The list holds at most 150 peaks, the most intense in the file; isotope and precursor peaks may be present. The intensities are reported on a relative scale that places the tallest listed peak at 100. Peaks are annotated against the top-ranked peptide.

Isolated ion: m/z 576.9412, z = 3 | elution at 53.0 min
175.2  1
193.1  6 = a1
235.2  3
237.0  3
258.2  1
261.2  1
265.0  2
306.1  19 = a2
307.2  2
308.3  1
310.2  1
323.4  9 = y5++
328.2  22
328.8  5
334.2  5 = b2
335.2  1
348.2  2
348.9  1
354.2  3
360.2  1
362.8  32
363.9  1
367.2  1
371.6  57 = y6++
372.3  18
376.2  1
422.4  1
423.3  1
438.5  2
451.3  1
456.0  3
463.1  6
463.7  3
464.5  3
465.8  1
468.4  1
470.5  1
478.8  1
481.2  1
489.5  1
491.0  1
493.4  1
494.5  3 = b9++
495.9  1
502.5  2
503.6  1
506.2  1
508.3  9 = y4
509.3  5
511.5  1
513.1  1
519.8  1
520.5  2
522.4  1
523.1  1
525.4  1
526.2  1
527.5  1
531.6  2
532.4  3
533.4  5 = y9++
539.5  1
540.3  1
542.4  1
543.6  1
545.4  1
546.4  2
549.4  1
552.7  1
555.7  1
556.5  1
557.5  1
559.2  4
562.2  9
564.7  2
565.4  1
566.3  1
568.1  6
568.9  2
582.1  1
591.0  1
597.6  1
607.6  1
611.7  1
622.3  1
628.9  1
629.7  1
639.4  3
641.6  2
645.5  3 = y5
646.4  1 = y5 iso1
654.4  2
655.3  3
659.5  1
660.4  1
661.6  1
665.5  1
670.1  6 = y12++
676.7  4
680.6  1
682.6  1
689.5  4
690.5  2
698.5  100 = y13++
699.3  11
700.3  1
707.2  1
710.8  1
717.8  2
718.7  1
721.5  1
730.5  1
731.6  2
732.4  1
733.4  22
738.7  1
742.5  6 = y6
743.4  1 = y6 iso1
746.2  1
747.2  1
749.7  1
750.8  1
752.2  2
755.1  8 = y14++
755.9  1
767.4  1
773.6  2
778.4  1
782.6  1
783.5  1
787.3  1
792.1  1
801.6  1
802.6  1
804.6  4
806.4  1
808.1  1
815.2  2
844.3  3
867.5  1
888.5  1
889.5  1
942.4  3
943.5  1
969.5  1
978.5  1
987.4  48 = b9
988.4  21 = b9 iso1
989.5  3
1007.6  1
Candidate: [+57.0215]-YLGGTDHADPHGYLR (0.90)
Modifications: carbamidomethylation on the N-terminus; Intensity explained: 50%; Cleavages seen: 7 of 14; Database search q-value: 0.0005

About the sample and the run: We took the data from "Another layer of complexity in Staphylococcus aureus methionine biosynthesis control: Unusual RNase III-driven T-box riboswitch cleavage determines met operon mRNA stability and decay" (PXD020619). The sample was sourced from Staphylococcus aureus subsp. aureus str. Newman. Recorded for this sample: strain: Newman; material: cells; medium: chemically defined medium without methionine; treatment: methionine addition after methionine deprivation; dose: 10 mM methionine; time: 60 min after methionine addition; method: Orbitrap Elite, label-free. The protease used was trypsin. The method of fragmentation was CID. MS2 resolution: low (0.5 m/z tolerance).